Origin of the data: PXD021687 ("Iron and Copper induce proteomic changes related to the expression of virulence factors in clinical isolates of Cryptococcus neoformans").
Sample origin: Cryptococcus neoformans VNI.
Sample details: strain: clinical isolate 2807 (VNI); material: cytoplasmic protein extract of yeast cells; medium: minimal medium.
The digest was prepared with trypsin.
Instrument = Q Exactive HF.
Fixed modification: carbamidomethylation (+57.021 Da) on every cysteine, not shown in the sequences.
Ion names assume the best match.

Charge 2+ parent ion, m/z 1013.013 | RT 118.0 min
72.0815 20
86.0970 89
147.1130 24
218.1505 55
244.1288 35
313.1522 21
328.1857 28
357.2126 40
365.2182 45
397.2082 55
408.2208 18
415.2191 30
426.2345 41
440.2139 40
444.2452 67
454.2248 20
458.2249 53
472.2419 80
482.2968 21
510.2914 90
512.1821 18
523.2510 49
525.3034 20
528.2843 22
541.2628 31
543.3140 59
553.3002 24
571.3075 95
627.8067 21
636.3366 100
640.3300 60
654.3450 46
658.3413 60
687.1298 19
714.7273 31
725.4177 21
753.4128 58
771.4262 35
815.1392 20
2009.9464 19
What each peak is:
147.1130	y_1+ +K
218.1505	y_2+ +A
365.2182	y_3+ +F
528.2843	y_4+ +Y
627.8067	y_11++
328.1857	b_3+ +VDI
415.2191	b_4+ +S
472.2419	b_5+ +G
571.3075	b_6+ +V
658.3413	b_7+ +S
771.4262	b_8+ +I
397.2082	b_4-H2O+
454.2248	b_5-H2O+
553.3002	b_6-H2O+
640.3300	b_7-H2O+
753.4128	b_8-H2O+
444.2452	a_5+
543.3140	a_6+
244.1288	internal SGV
357.2126	internal ISGV
541.2628	internal PESIN
72.0815	imm. V
86.0970	imm. L/I
Proposed peptide: VDISGVSIPESINDAYFAK [99%]
Matched intensity: 63% | Backbone bonds with an ion: 10 of 18 | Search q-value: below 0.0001 | Protein's organism: Cryptococcus neoformans | Order not fixed by the main ion series: V1-I3, P9-A15